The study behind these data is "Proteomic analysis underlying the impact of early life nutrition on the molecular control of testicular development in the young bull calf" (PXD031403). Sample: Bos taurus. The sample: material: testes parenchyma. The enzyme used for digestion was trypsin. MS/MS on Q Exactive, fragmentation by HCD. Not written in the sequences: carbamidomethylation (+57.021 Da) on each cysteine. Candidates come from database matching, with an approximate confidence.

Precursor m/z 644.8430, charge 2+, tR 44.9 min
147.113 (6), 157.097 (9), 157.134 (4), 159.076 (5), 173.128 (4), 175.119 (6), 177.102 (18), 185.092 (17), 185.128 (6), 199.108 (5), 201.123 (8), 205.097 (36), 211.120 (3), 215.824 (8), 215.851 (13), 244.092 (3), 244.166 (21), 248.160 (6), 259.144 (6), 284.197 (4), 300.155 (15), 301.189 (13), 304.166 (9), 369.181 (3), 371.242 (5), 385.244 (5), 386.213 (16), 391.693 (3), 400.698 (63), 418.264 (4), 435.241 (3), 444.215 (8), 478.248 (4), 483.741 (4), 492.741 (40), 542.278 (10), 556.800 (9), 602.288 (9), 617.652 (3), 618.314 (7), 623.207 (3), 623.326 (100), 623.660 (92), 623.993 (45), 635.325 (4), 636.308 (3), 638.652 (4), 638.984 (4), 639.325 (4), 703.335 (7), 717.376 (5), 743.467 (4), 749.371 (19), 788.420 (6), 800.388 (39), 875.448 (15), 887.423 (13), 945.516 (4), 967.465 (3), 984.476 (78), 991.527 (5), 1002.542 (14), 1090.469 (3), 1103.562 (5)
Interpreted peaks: 147.11 = y1 +K; 301.19 = y3 +PG; 618.31 = y6 +STE; 717.38 = y7 +V; 788.42 = y8 +A; 875.45 = y9 +S; 1103.56 = y11 +DI; 185.13 = b2 +LA; 300.16 = b3 +D; 157.13 = a2
Sequences that fit:
#1 LADISAVSTEPGK via the M+1 peak | 85%
Modified residues: none
Formula: C55H94N14O21
Backbone bonds with an ion: 8 of 12